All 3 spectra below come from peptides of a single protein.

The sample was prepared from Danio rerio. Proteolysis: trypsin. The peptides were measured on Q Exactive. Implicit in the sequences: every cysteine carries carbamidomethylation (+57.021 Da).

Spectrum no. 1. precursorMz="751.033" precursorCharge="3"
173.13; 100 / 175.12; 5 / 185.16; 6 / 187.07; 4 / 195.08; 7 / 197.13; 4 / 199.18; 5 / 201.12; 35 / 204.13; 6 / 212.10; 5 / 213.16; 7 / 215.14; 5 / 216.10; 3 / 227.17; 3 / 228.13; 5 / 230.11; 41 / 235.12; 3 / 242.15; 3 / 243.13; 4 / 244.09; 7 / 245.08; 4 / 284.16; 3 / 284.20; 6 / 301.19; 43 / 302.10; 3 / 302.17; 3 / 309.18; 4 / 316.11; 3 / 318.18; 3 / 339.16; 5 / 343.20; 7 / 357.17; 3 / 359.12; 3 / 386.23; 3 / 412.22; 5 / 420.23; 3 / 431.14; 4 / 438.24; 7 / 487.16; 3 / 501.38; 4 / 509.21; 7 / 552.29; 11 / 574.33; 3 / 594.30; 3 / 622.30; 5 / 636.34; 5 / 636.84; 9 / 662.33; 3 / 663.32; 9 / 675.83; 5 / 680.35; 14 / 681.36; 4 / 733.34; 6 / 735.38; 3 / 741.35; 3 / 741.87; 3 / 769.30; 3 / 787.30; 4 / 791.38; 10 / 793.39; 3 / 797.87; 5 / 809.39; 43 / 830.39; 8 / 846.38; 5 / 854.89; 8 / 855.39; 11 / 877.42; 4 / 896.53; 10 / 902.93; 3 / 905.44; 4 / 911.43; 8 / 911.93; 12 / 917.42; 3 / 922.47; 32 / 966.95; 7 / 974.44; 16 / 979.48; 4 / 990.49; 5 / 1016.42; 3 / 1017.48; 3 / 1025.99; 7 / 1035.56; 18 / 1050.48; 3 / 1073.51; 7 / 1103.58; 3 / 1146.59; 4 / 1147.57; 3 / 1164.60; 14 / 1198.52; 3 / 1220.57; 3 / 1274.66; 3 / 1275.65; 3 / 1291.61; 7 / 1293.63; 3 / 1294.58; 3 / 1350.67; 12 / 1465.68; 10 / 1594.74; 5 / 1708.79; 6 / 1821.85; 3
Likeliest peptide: TVTQLNEDGEELIEQNHPGK - almost certain
Fragment annotation: 173.13 [a2]; 301.19 [y3]; 809.39 [y7]; 230.11 [TQ internal]; 201.12 [b2]; 922.47 [y8]; 1035.56 [y9]; 680.35 [y6]; 1164.60 [y10]; 1350.67 [y12]; 911.93 [y16^2 M+1]; 855.39 [y15^2 M+1]; 552.29 [y5]; 1465.68 [y13]; 791.38 [y7-H2O]; 663.32 [y6-NH3]; 911.43 [y16^2]; 854.89 [y15^2]; 244.09 [NE internal]; 1025.99 [y18^2]; 343.20 [TQL internal]; 438.24 [y4]; 509.21 [EQNH internal]; 966.95 [b17-H2O^2]; 1708.79 [y15]; 204.13 [y2]; 733.34 [y13^2]; 199.18 [LI-CO internal]; 797.87 [y14^2]; 215.14 [EL-CO internal]; 675.83 [y12^2]; 228.13 [LN internal]; 846.38 [y15-NH3^2]; 1594.74 [y14]; 212.10 [TQ-H2O internal]; 412.22 [b4-H2O]; 339.16 [LNE-H2O internal]; 187.07 [GE internal]; 431.14 [EDGE internal]; 243.13 [EL internal]; 245.08 [ED internal]; 1146.59 [y10-H2O]; 905.44 [y8-NH3]; 216.10 [NE-CO internal]; 420.23 [y4-H2O]; 359.12 [NED internal]; 235.12 [HP internal]; 357.17 [LNE internal]; 284.16 [b3-H2O]; 302.10 [EDG internal]; 242.15 [QL internal]; 1293.63 [y11]; 1275.65 [y11-H2O]; 302.17 [b3]; 1821.85 [y16]; 1198.52 [b11-H2O]; 902.93 [y16-NH3^2]; 1147.57 [y10-NH3]; 316.11 [GEE internal]; 1017.48 [y18-NH3^2]; 227.17 [LI internal]

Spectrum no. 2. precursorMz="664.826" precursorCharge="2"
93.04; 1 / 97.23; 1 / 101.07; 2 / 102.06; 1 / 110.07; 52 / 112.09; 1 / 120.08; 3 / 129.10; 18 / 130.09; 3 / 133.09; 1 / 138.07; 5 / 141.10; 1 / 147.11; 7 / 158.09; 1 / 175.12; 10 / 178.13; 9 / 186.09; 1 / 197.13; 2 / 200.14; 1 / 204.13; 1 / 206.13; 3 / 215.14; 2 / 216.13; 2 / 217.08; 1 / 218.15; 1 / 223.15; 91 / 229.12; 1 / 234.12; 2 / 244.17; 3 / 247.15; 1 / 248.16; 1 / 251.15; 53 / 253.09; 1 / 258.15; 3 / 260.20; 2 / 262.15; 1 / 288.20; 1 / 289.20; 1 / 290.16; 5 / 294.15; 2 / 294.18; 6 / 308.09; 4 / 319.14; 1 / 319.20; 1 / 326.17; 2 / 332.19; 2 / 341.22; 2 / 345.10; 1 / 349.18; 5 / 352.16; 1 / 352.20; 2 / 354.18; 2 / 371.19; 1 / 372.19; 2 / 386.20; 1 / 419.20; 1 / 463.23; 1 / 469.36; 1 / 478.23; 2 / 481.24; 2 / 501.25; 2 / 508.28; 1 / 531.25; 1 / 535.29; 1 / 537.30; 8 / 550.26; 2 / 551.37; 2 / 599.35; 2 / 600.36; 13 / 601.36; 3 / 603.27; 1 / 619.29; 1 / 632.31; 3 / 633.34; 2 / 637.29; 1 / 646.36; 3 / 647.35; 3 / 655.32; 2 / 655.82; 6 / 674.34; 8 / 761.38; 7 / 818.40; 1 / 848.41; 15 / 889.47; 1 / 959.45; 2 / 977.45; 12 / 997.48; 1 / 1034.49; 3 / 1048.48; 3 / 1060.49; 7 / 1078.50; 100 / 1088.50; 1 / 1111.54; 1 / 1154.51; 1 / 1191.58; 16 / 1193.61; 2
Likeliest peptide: HITESSPVESSR - almost certain
Fragment annotation: 1078.50 [y10]; 223.15 [a2]; 251.15 [b2]; 110.07 [Imm-H]; 1191.58 [y11]; 848.41 [y8]; 977.45 [y9]; 175.12 [y1]; 674.34 [y6]; 761.38 [y7]; 1060.49 [y10-H2O]; 655.82 [precursor-H2O^2]; 349.18 [y3]; 215.14 [IT internal]; 481.24 [b4]; 478.23 [y4]; 550.26 [b5-H2O]; 352.20 [b3]; 959.45 [y9-H2O]; 197.13 [PV internal]; 372.19 [y7-H2O^2]; 262.15 [y2]; 158.09 [y1-NH3]; 637.29 [b6-H2O]; 371.19 [SSPV internal]; 463.23 [b4-H2O]; 112.09 [Imm-R-NH3]; 217.08 [ES internal]; 102.06 [Imm-E]; 229.12 [VE internal]

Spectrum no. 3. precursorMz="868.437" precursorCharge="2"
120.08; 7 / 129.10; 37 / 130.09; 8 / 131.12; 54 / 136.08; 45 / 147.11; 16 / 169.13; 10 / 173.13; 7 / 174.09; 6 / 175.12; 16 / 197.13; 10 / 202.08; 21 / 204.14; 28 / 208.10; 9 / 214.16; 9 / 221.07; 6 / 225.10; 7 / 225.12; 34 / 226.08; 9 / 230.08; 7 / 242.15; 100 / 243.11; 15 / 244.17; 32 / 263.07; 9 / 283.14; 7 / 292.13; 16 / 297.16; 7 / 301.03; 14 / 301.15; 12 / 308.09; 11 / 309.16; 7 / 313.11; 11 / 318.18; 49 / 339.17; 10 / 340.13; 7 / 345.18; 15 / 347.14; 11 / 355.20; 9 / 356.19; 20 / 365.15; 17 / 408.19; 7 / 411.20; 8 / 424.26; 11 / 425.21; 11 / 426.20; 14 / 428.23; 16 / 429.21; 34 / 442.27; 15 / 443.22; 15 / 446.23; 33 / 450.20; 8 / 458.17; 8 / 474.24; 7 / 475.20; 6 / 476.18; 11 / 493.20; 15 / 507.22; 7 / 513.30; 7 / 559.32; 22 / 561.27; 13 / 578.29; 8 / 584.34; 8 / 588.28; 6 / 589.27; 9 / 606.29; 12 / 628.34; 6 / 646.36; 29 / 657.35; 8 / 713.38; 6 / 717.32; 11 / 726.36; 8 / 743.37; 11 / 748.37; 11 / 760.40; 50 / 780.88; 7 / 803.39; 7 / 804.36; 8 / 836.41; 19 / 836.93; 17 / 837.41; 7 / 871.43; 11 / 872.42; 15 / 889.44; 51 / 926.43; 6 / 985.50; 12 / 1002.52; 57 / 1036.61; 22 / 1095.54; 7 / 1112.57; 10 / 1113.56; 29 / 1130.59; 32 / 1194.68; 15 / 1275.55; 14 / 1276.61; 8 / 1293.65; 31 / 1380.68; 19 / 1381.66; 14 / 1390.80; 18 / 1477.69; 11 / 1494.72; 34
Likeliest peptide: LQNSYQLENSLQNGK - almost certain
Fragment annotation: 242.15 [b2]; 1002.52 [y9]; 889.44 [y8]; 760.40 [y7]; 318.18 [y3]; 136.08 [Imm-Y]; 129.10 [y1-H2O]; 225.12 [b2-NH3]; 1494.72 [y13]; 429.21 [y4-NH3]; 446.23 [y4]; 1130.59 [y10]; 1293.65 [y11]; 1113.56 [y10-NH3]; 646.36 [y6]; 204.14 [y2]; 559.32 [y5]; 202.08 [NS internal]; 356.19 [b3]; 1380.68 [y12]; 365.15 [NSY internal]; 147.11 [y1]; 292.13 [YQ internal]; 428.23 [y4-H2O]; 872.42 [y8-NH3]; 243.11 [QN internal]; 493.20 [QNSY internal]; 443.22 [b4]; 426.20 [b4-NH3]; 301.15 [y3-NH3]; 606.29 [b5]; 985.50 [y9-NH3]; 717.32 [b6-NH3]; 743.37 [y7-NH3]; 1477.69 [y13-NH3]; 871.43 [y8-H2O]; 347.14 [NSY-H2O internal]; 425.21 [b4-H2O]; 339.17 [b3-NH3]; 1112.57 [y10-H2O]; 589.27 [b5-NH3]; 214.16 [a2]; 578.29 [a5]; 130.09 [y1-NH3]; 1276.61 [y11-NH3]; 803.39 [y14-NH3^2]; 588.28 [b5-H2O]; 174.09 [NS-CO internal]; 628.34 [y6-H2O]

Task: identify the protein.
Periplakin isoform X1 (ppl, A0AC58IPA3).